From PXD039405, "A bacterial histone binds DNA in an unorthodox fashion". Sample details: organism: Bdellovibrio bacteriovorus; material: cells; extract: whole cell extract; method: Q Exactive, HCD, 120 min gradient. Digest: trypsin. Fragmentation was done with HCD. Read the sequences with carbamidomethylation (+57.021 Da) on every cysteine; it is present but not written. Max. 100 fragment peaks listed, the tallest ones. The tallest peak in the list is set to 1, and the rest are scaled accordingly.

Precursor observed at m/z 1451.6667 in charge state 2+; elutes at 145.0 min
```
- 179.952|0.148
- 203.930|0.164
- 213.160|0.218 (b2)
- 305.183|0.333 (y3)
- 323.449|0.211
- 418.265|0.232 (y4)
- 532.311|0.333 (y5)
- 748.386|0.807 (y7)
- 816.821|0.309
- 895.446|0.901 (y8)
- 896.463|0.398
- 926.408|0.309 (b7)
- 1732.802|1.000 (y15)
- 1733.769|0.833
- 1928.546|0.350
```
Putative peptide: VLEEYYEMISETEDYIFSENISAK
ID confidence: 90%
Molecular formula: C130H192N26O47S | Monoisotopic mass: 2901.3154 Da | Precursor mass error: +1.2 ppm | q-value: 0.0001 | Observed mass: 2901.319 Da | Order taken from the database: V1-L2, E3-E7, M8-I9, S10-I16, S18-E19, S22-K24